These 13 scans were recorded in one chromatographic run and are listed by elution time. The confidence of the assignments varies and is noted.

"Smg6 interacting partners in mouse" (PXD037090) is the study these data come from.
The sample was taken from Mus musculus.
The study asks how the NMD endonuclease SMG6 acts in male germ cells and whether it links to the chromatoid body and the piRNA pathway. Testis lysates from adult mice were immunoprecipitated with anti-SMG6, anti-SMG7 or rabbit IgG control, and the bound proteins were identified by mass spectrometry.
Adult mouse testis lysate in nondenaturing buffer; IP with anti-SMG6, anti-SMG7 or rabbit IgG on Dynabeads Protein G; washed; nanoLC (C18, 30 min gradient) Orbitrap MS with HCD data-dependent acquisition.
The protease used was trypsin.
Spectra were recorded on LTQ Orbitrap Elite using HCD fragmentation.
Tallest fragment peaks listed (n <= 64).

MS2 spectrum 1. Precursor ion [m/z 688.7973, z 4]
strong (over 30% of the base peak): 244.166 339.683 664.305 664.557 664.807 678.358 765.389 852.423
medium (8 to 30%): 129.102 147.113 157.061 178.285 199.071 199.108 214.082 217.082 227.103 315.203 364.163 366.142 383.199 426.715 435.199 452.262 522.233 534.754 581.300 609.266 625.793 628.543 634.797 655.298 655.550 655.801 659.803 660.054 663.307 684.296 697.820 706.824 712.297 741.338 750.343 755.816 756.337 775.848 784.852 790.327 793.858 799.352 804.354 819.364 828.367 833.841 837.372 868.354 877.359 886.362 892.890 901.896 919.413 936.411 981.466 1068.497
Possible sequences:
* SGS[+79.9663]SSKERGPSPEGSSSSESSPEHAPK: 0.30
* SGSSSKERGPS[+79.9663]PEGSSSSESSPEHAPK: 0.25
* SGSSS[+79.9663]KERGPSPEGSSSSESSPEHAPK: 0.15
* SGSS[+79.9663]SKERGPSPEGSSSSESSPEHAPK: 0.15
Matched peaks, taking the likeliest candidate: 129.10 is y1-H2O, 147.11 is y1, 199.07 is int SE-H2O, 199.11 is int PE-CO, 214.08 is b3-H3PO4, 217.08 is int SE, 227.10 is int PE, 244.17 is y2, 315.20 is y3, 339.68 is y6²⁺, 364.16 is int PEH, 383.20 is y7²⁺, 426.72 is y8²⁺, 435.20 is int PEHA, 452.26 is y4, 534.75 is y10²⁺, 581.30 is y5, 634.80 is b13-H3PO4²⁺, 663.31 is b14-H3PO4²⁺, 664.31 is precursor-H3PO4⁴⁺, 664.56 is precursor-H3PO4⁴⁺+i, 664.81 is precursor-H3PO4⁴⁺+2i, 678.36 is y6, 684.30 is precursor-H2O⁴⁺, 706.82 is b15-H3PO4²⁺, 712.30 is b14²⁺, 750.34 is b16-H3PO4²⁺, 755.82 is b15²⁺, 765.39 is y7, 790.33 is b16-H2O²⁺, 793.86 is b17-H3PO4²⁺, 833.84 is b17-H2O²⁺, 837.37 is b18-H3PO4²⁺, 852.42 is y8, 877.36 is b18-H2O²⁺, 886.36 is b18²⁺, 901.90 is b19-H3PO4²⁺, 981.47 is y9, 1068.50 is y10

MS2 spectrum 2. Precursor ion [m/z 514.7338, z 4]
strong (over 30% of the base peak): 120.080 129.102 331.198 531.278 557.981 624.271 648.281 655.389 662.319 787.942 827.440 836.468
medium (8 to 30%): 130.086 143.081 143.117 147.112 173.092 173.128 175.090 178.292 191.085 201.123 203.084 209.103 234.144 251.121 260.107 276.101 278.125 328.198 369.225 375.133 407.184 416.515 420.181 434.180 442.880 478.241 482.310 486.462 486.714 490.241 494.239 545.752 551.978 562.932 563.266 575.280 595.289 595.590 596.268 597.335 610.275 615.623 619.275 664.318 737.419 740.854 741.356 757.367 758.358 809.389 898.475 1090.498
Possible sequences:
* LSAHS[+79.9663]PGHVSGHFMAEPSK: 0.90
Formula: C86H131N26O29PS
Error: +1.3 ppm
Cleavages seen: 13 of 18
Matched peaks: 120.08 is immonium F, 129.10 is y1-H2O, 130.09 is y1-NH3, 147.11 is y1, 173.13 is a2, 175.09 is int MA-CO, 201.12 is b2, 203.08 is int MA, 209.10 is int AH, 234.14 is y2, 331.20 is y3, 416.52 is b12³⁺, 434.18 is b8²⁺, 442.88 is y12³⁺, 478.24 is b5-H3PO4, 486.46 is y18⁴⁺, 486.71 is y18⁴⁺+i, 490.24 is precursor-H3PO4⁴⁺, 494.24 is y14³⁺, 531.28 is y5, 545.75 is y10²⁺, 575.28 is b12-H3PO4²⁺, 595.29 is y11²⁺, 595.59 is y16³⁺, 619.28 is y17³⁺, 624.27 is b12²⁺, 648.28 is y18³⁺, 662.32 is y6, 740.85 is y14²⁺, 741.36 is y14²⁺+i, 809.39 is y7, 1090.50 is y10

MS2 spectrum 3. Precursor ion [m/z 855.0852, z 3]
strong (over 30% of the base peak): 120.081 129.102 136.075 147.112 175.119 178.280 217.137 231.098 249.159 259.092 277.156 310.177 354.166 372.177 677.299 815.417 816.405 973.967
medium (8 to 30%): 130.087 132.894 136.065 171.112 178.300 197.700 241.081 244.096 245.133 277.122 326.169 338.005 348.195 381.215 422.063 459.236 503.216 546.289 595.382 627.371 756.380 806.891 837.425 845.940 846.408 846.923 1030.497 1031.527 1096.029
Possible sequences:
* EEIMITSEPSHDSFVVSKADNVK picked at isotope +1: 0.90
Formula: C110H176N28O40S
Cleavages seen: 8 of 22
Matched peaks: 120.08 is immonium F, 129.10 is y1-H2O, 130.09 is y1-NH3, 147.11 is y1, 231.10 is a2, 241.08 is b2-H2O, 259.09 is b2, 354.17 is b3-H2O, 372.18 is b3, 381.22 is y7²⁺, 503.22 is b4, 546.29 is y5, 806.89 is y15-NH3²⁺, 815.42 is y15²⁺, 973.97 is y18²⁺, 1096.03 is y20²⁺

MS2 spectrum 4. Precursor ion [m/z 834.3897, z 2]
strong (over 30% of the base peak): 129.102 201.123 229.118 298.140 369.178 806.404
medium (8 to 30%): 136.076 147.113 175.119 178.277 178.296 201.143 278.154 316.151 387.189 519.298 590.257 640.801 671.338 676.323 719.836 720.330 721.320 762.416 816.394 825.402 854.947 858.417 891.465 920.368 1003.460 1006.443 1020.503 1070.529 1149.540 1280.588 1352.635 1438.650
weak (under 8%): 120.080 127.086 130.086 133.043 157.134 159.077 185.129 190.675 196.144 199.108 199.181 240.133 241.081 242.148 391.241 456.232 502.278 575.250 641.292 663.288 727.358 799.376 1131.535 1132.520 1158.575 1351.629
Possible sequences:
* DISAMEEEKDQLMK picked at isotope +1: 0.99
Formula: C68H115N17O27S2
Cleavages seen: 11 of 13
Matched peaks: 129.10 is y1-H2O, 130.09 is y1-NH3, 147.11 is y1, 159.08 is int SA, 201.12 is a2, 229.12 is b2, 278.15 is y2, 298.14 is b3-H2O, 316.15 is b3, 369.18 is b4-H2O, 387.19 is b4, 391.24 is y3, 502.28 is y4-NH3, 519.30 is y4, 640.80 is y10²⁺, 676.32 is y11²⁺, 719.84 is y12²⁺, 762.42 is y6, 891.47 is y7, 1003.46 is y8-NH3, 1020.50 is y8, 1131.54 is y9-H2O, 1132.52 is y9-NH3, 1149.54 is y9, 1280.59 is y10, 1351.63 is y11, 1352.64 is y11+i, 1438.65 is y12

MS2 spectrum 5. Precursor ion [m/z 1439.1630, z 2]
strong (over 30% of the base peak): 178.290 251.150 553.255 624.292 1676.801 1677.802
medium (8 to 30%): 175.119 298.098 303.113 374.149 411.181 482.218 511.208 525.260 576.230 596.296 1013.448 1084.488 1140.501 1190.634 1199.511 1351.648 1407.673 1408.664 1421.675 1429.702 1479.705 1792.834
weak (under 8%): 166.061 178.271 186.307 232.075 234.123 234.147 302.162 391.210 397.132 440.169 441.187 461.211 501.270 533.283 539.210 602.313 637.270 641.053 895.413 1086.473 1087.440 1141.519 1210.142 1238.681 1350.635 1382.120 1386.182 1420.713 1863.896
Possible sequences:
* LHC[+57.0215]AAAPEYADPTAGPLGSTSC[+57.0215]C[+57.0215]SLLR picked at isotope +2: 0.99
Formula: C120H191N35O41S3
Cleavages seen: 12 of 26
Matched peaks: 175.12 is y1, 232.08 is int C[+57.0215]A, 251.15 is b2, 298.10 is int HC[+57.0215], 303.11 is int C[+57.0215]AA, 374.15 is int C[+57.0215]AAA, 411.18 is b3, 440.17 is int HC[+57.0215]AA, 482.22 is b4, 525.26 is a5, 553.26 is b5, 576.23 is int PEYAD, 596.30 is a6, 624.29 is b6, 895.41 is y7, 1013.45 is b9, 1084.49 is b10, 1199.51 is b11, 1407.67 is y13, 1408.66 is y13+i, 1676.80 is y16, 1677.80 is y16+i, 1792.83 is b18

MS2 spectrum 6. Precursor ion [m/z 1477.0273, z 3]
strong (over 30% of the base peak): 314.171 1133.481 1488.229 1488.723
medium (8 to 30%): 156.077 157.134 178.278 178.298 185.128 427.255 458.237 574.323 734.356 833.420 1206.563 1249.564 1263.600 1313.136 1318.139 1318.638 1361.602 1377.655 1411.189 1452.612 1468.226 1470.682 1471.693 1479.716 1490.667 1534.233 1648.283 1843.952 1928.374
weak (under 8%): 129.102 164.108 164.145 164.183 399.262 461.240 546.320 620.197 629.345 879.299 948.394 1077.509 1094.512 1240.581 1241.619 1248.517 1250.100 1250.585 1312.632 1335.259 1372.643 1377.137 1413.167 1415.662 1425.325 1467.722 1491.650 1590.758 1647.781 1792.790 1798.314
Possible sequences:
* AIELFC[+57.0215]VC[+57.0215]TNEDPKDRPSAAHIVEALELDGQC[+57.0215]C[+57.0215]GLSSKH picked at isotope +2: 0.65
* AIELFC[+57.0215]VC[+57.0215]TN[+0.9840]EDPKDRPSAAHIVEALELDGQC[+57.0215]C[+57.0215]GLSSKH picked at isotope +1: 0.25
Matched peaks, taking the likeliest candidate: 156.08 is y1, 157.13 is a2, 185.13 is b2, 314.17 is b3, 399.26 is a4, 427.26 is b4, 458.24 is y4, 574.32 is b5, 734.36 is b6, 833.42 is b7, 948.39 is y8, 1094.51 is b9, 1133.48 is y10, 1206.56 is b21²⁺, 1248.52 is y11, 1312.63 is b23²⁺, 1313.14 is b23²⁺+i, 1318.14 is y24²⁺, 1318.64 is y24²⁺+i, 1361.60 is y12, 1452.61 is b12, 1470.68 is precursor-NH3³⁺, 1479.72 is y27-NH3²⁺, 1488.23 is y27²⁺, 1488.72 is y27²⁺+i, 1647.78 is b29²⁺, 1648.28 is b29²⁺+i, 1792.79 is b15

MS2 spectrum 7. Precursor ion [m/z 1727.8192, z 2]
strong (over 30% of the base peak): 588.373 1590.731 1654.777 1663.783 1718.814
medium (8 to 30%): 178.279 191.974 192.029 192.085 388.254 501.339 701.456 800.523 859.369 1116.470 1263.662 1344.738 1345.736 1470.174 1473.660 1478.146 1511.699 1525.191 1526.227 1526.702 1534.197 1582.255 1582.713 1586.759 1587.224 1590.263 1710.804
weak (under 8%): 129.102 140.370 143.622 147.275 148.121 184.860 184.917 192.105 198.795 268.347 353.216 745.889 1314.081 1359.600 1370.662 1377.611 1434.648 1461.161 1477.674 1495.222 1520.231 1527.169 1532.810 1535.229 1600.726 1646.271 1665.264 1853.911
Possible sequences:
* GAPGPSTC[+57.0215]MKENQLESQ[+0.9840]KMDMSNMVLSLIQK picked at isotope +1: 0.55
* GAPGPSTC[+57.0215]MKENQLESQKMDMSNMVLSLIQK picked at isotope +2: 0.25
* GAPGPSTC[+57.0215]MKENQLESQKMDMSN[+0.9840]MVLSLIQK picked at isotope +1: 0.05
Matched peaks, taking the likeliest candidate: 129.10 is y1-H2O, 388.25 is y3, 501.34 is y4, 588.37 is y5, 701.46 is y6, 800.52 is y7, 1116.47 is b11, 1263.66 is y11, 1525.19 is b28-NH3²⁺, 1582.71 is b15-H2O, 1600.73 is b15, 1654.78 is y29-NH3²⁺, 1718.81 is precursor-NH3²⁺, 1853.91 is y16

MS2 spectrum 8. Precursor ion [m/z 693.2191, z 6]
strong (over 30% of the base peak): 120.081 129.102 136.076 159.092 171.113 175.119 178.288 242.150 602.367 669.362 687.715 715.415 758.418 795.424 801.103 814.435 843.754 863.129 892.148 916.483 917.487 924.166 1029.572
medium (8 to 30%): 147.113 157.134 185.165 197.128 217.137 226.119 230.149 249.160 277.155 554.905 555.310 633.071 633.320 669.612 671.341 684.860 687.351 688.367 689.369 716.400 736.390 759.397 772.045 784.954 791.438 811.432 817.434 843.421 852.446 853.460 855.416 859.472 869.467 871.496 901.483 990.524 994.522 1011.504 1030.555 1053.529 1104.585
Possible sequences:
* TKPQSFQVILQLPPQQLGAVFDKC[+57.0215]PELREPLLAHVR picked at isotope +1: 0.90
Formula: C189H306N52O51S
Cleavages seen: 13 of 35
Matched peaks: 120.08 is immonium F, 175.12 is y1, 230.15 is b2, 242.15 is int LGA, 602.37 is y10²⁺, 671.34 is b6-H2O, 689.37 is b6, 715.42 is y12²⁺, 736.39 is y19³⁺, 795.42 is y13²⁺, 817.43 is b7, 859.47 is y14²⁺, 916.48 is b8, 917.49 is b8+i, 924.17 is y24³⁺, 990.52 is y16²⁺, 1029.57 is b9

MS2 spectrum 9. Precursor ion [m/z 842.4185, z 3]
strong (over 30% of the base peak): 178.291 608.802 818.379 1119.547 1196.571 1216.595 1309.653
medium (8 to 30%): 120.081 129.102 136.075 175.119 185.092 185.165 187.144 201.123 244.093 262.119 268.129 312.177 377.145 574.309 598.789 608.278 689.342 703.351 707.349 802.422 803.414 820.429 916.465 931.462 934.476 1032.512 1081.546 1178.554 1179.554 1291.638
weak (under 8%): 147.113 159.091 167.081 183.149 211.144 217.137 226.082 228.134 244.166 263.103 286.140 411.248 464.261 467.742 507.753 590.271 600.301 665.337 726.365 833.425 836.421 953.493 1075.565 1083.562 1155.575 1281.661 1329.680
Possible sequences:
* ENVQHVINFDLPSTIDEYVHR: 0.99
Formula: C112H169N31O36
Error: -0.4 ppm
Cleavages seen: 17 of 20
Termini: one end was not made by the enzyme
Matched peaks: 120.08 is immonium F, 136.08 is immonium Y, 167.08 is int PS-H2O, 175.12 is y1, 183.15 is int LP-CO, 185.09 is int PS, 211.14 is int LP, 226.08 is b2-H2O, 228.13 is int VQ, 244.09 is b2, 262.12 is int NF, 263.10 is int FD, 268.13 is int PST-H2O, 286.14 is int PST, 312.18 is y2, 377.15 is int NFD, 411.25 is y3, 464.26 is int VQHV, 467.74 is b8²⁺, 507.75 is y8-H2O²⁺, 574.31 is y4, 590.27 is b5-H2O, 598.79 is b10²⁺, 608.28 is b5, 608.80 is y10²⁺, 689.34 is b6-H2O, 703.35 is y5, 707.35 is b6, 802.42 is b7-H2O, 818.38 is y6, 820.43 is b7, 836.42 is precursor-H2O³⁺, 916.47 is b8-H2O, 931.46 is y7, 934.48 is b8, 1032.51 is y8, 1081.55 is b9, 1119.55 is y9, 1178.55 is b10-H2O, 1179.55 is b10-H2O+i, 1196.57 is b10, 1216.60 is y10, 1281.66 is a11, 1291.64 is b11-H2O, 1309.65 is b11, 1329.68 is y11

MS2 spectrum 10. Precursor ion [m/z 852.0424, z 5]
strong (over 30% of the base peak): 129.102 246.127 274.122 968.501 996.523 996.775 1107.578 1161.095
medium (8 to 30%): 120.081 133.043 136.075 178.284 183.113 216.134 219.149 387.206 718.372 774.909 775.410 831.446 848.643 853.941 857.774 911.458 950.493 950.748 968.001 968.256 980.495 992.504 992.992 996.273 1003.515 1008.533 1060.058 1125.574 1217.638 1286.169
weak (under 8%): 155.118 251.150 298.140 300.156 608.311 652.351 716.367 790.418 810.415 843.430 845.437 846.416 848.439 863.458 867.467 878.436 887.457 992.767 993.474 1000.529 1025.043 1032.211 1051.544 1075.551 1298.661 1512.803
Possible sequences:
* C[+57.0215]LIADFSKPEAPLEIHLAMLALDQFQENYNRKPNIR picked at isotope +1: 0.90
Formula: C190H300N52O55S2
Cleavages seen: 16 of 35
Matched peaks: 120.08 is immonium F, 133.04 is a1, 136.08 is immonium Y, 216.13 is int SK, 246.13 is a2, 251.15 is int IH, 274.12 is b2, 298.14 is int PEA, 300.16 is int IAD, 387.21 is b3, 652.35 is y10²⁺, 716.37 is y11²⁺, 845.44 is y13-NH3²⁺, 848.44 is precursor-NH3⁵⁺, 848.64 is precursor-NH3⁵⁺+i, 853.94 is y13²⁺, 857.77 is y21³⁺, 911.46 is b16²⁺, 968.00 is b17²⁺, 968.50 is b17²⁺+i, 1003.52 is b18²⁺, 1008.53 is y25³⁺, 1032.21 is y26³⁺, 1051.54 is y17-NH3²⁺, 1060.06 is y17²⁺, 1107.58 is y28³⁺, 1125.57 is b20²⁺, 1161.10 is b21²⁺, 1217.64 is b22²⁺, 1286.17 is y21²⁺

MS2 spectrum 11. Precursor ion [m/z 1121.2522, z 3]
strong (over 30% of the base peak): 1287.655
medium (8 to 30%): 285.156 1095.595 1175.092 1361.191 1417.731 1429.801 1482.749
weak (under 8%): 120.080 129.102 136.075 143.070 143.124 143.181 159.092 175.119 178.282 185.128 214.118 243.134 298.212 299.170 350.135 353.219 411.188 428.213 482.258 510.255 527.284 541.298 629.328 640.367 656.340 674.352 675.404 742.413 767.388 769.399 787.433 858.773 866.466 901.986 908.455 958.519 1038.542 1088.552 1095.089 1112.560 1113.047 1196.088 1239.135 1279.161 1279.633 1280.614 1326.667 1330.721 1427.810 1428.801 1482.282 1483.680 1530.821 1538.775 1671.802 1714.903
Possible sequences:
* VNALELFPQC[+57.0215]LC[+57.0215]LAPTYELALQTGRVVER picked at isotope +1: 0.99
Formula: C149H242N40O44S2
Cleavages seen: 14 of 28
Matched peaks: 120.08 is immonium F, 136.08 is immonium Y, 175.12 is y1, 185.13 is int AL, 214.12 is b2, 243.13 is int LE, 285.16 is b3, 298.21 is int LAL, 299.17 is int NAL, 428.21 is int NALE, 510.26 is b5-NH3, 527.28 is b5, 640.37 is b6, 787.43 is b7, 866.47 is y15²⁺, 901.99 is y16²⁺, 958.52 is y17²⁺, 1038.54 is y18²⁺, 1095.09 is y19²⁺, 1095.60 is y19²⁺+i, 1175.09 is y20²⁺, 1239.14 is y21²⁺, 1279.16 is y22-NH3²⁺, 1287.66 is y22²⁺, 1361.19 is y23²⁺, 1417.73 is y24²⁺, 1482.28 is y25²⁺, 1538.78 is y26²⁺, 1714.90 is y15-NH3

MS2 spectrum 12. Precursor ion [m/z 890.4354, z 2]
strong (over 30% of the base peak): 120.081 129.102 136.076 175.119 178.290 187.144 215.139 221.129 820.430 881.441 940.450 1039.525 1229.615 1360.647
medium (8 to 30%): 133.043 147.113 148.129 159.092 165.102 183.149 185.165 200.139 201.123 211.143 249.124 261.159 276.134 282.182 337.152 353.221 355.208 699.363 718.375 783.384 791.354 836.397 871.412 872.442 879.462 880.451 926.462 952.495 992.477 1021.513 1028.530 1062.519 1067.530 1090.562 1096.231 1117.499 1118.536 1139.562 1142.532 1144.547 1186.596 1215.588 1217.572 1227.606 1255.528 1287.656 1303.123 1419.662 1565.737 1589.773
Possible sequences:
* TLYDTFSAFGNILSCK: 0.99
Formula: C81H122N18O25S
Error: +0.7 ppm
Cleavages seen: 7 of 15
Matched peaks: 120.08 is immonium F, 129.10 is y1-H2O, 136.08 is immonium Y, 147.11 is y1, 187.14 is a2, 215.14 is b2, 276.13 is int AFG, 337.15 is y3, 783.38 is y14²⁺, 952.50 is y9, 1021.51 is y10-H2O, 1039.53 is y10, 1186.60 is y11, 1287.66 is y12, 1565.74 is y14

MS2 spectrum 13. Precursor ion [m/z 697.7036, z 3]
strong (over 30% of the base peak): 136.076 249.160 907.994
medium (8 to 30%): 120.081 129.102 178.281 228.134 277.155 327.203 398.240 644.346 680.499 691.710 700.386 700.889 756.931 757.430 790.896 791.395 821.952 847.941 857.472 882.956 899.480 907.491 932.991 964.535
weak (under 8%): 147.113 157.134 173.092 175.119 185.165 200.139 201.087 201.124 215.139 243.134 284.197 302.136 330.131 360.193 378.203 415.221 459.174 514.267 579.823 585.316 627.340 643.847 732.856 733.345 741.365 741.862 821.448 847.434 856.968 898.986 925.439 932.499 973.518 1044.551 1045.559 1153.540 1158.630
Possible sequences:
* [+43.0058]-ALVALVQTVVEHTNPWDR: 0.35
Matched peaks: 175.12 is y1, 200.14 is a2, 228.13 is b2, 327.20 is b3, 398.24 is b4, 741.37 is y12²⁺, 741.86 is y12²⁺+i, 790.90 is y13²⁺, 791.40 is y13²⁺+i, 847.43 is y14²⁺, 847.94 is y14²⁺+i, 882.96 is y15²⁺, 932.50 is y16²⁺, 1153.54 is y9